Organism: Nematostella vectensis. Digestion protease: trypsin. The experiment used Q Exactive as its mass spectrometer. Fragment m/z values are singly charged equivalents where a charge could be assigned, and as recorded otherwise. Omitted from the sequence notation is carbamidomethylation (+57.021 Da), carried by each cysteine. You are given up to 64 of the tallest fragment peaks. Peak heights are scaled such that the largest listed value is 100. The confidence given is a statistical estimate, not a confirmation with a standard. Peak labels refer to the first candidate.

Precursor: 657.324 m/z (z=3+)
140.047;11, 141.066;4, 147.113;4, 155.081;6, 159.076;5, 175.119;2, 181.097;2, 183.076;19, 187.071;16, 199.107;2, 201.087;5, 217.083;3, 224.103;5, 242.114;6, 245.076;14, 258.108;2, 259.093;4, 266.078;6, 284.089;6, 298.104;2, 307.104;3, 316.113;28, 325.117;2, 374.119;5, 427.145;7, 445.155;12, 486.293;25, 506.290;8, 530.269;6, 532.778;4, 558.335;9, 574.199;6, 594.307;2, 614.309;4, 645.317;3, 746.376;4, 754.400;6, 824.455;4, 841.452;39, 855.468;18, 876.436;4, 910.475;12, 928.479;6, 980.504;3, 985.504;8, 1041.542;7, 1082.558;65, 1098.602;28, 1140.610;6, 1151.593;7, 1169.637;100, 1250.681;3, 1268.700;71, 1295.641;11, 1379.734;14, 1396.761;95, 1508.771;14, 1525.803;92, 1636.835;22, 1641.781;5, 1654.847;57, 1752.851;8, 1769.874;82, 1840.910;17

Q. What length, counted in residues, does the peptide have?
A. 18 residues.

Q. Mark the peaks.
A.
y11	1169.637
y13	1396.761
y14	1525.803
y16	1769.874
y12	1268.700
y15	1654.847
b3	316.113
y10	1098.602
y15-H2O	1636.835
b2-H2O	183.076
y8	855.468
y17	1840.910
int AD	187.071
y13-NH3	1379.734
int DE	245.076
y14-NH3	1508.771
b4	445.155
y5	558.335
y9²⁺	506.290
y16-NH3	1752.851
b4-H2O	427.145
y14-H2O²⁺	754.400
b5	574.199
int AS	159.076
b2	201.087
int DEE	374.119
int EE	259.093
int AS-H2O	141.066
y17³⁺	614.309
y16-H2O²⁺	876.436
y1	147.113
int ES	217.083
int EQ	258.108
b3-H2O	298.104

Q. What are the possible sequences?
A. [+42.0106]-SADEEQVASRPAESRPAK (confidence 99%)